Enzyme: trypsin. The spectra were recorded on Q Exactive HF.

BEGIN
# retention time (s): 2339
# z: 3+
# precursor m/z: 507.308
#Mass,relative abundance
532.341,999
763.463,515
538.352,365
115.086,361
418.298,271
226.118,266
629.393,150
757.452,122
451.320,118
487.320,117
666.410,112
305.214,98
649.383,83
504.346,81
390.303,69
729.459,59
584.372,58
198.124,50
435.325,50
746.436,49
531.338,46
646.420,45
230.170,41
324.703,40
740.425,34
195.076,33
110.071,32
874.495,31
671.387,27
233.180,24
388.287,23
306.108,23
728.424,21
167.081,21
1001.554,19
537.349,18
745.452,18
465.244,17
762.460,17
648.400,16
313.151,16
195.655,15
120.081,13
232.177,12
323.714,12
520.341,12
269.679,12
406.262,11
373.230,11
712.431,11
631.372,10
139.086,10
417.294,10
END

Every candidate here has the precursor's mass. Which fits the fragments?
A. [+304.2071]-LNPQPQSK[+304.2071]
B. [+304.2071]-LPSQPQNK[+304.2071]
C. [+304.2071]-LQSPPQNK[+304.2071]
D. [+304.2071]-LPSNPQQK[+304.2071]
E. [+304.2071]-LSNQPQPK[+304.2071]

The answer is A.

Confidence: near certain, 99%
Assigned peaks: internal-PQ-CO = 198.124; internal-PQ = 226.118; y2++ = 269.679; whole tag = 305.214; internal-PQS = 313.151; y3-H2O++ = 324.703; y4-H2O++ = 373.230; a1 = 390.303; b1 = 418.298; y1 = 451.320; a2 = 504.346; y2-H2O = 520.341; b2 = 532.341; y2 = 538.352; b3 = 629.393; y3-H2O = 648.400; y3-NH3 = 649.383; y3 = 666.410; a4 = 729.459; b4-NH3 = 740.425; y4-H2O = 745.452; y4-NH3 = 746.436; b4 = 757.452; y4 = 763.463; y5-NH3 = 874.495